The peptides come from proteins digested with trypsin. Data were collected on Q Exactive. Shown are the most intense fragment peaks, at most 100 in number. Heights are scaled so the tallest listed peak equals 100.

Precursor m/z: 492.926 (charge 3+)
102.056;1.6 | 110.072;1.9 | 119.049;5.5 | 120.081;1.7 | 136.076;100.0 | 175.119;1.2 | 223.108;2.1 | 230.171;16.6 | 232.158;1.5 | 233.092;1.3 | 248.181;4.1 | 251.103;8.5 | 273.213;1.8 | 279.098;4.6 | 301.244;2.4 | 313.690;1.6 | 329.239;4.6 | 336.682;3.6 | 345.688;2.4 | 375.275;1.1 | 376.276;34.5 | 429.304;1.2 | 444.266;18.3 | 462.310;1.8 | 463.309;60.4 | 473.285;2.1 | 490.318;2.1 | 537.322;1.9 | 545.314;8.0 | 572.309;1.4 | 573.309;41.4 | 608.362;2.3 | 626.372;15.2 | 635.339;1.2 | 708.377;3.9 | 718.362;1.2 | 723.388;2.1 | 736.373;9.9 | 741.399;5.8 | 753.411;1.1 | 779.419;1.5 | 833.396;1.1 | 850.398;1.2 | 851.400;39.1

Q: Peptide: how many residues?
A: Residue count: 8.

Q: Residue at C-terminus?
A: K = lysine.

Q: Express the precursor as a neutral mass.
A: By the relation M = (m/z − 1.00728) × 3, M is 1475.756 Da.

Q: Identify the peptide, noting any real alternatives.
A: [+229.1629]-VDEYDYSK[+229.1629]
Certainty: 0.99
Lower-ranked matches: none found

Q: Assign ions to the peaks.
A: immonium E 102.056 | immonium Y 136.076 | int(YS-CO) 223.108 | whole tag 230.171 | y2++ 232.158 | int(YS-H2O) 233.092 | int(YS) 251.103 | int(YD) 279.098 | a1 301.244 | y3++ 313.690 | b1 329.239 | y1 376.276 | b2 444.266 | y2 463.309 | a3 545.314 | b3 573.309 | y3-H2O 608.362 | y3 626.372 | a4 708.377 | b4-H2O 718.362 | y4-H2O 723.388 | b4 736.373 | y4 741.399 | b5-H2O 833.396 | b5 851.400

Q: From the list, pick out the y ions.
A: y1, y2, y3 and y4.

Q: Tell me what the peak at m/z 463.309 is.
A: The peak at m/z 463.309 is y2: the last 2 residues (SK), charge 1+.